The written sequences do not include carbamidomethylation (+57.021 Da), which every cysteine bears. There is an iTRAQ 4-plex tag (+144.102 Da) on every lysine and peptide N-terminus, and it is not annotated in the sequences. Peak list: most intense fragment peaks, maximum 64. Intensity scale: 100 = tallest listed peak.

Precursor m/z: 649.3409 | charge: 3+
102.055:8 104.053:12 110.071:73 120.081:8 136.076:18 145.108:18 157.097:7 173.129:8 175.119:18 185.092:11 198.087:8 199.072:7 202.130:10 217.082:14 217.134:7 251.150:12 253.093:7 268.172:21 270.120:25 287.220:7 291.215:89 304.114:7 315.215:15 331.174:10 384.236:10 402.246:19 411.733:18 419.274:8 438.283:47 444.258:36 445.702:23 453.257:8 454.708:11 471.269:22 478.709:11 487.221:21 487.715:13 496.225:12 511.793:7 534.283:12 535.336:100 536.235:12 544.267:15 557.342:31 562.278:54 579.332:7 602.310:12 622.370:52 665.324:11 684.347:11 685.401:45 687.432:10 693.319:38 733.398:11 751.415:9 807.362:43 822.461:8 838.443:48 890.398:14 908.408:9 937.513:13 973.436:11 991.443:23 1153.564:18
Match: GELIQHISSEEPVLHN - 99%
Mods: only the fixed ones
Molecular formula: C82[13C]3H136N23[15N]O28
Precursor error: -0.9 ppm
Bond coverage: 9 of 15
Source protein: L-lactate dehydrogenase (Ldhal6b, Q8BVP2)
Position in protein: 56-71
Observed mass: 1945.001 Da
Order taken from the database: I7-S8, S9-E11, P12-L14, H15-N16
Annotated peaks:
m/z 270.120: y2
m/z 202.130: b1
m/z 331.174: b2
m/z 444.258: b3
m/z 557.342: b4
m/z 685.401: b5
m/z 822.461: b6
m/z 411.733: b6^2+
m/z 511.793: b8^2+
m/z 684.347: b11^2+
m/z 253.093: y2-NH3
m/z 304.114: int. SSE
m/z 102.055: immonium E
m/z 110.071: immonium H
m/z 145.108: tag ion

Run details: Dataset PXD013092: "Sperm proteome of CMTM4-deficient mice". Taxonomy: Mus musculus. The sample: material: sperm; itraq mix: Cmtm4 knockout and wild type. The sample was digested using trypsin. The experiment used Q Exactive as its mass spectrometer.